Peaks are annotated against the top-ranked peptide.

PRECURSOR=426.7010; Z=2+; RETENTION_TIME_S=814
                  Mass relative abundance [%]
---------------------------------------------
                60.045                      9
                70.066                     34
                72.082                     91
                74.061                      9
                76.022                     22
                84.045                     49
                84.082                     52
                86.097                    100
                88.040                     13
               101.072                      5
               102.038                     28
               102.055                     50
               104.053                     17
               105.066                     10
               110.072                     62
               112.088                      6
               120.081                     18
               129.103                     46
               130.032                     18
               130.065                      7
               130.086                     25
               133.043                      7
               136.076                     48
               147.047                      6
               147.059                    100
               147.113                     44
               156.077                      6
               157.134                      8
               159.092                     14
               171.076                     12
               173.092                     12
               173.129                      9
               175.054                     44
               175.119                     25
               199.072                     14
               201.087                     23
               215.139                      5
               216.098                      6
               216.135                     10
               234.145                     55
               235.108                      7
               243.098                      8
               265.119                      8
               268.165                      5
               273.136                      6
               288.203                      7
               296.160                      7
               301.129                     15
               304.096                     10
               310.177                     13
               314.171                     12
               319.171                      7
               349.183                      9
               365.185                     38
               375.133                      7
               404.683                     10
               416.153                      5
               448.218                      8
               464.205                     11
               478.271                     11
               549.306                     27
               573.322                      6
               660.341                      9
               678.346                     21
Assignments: 86.10 (imm(L/I)), 147.06 (a2+), 234.15 (y2+), 84.08 (imm(K-NH3)), 102.06 (imm(E)), 84.05 (imm(E-H2O)), 129.10 (y1-H2O+), 175.05 (b2+), 147.11 (y1+), 365.19 (y3+), 549.31 (y5+), 130.09 (y1-NH3+), 76.02 (a1+), 678.35 (y6+), 104.05 (imm(M)), 314.17 (internal EAI), 478.27 (y4+), 216.14 (y2-H2O+), 304.10 (b3+), 660.34 (y6-H2O+), 60.05 (imm(S)), 375.13 (b4+), 296.16 (internal EAI-H2O)
Sequence: CAEAIMSK (confident)
Explained intensity: 55%; Precursor neutral mass: 851.387 Da; Order taken from the database: C1-A2

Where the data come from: Protease used: trypsin. Ions fragmented via HCD.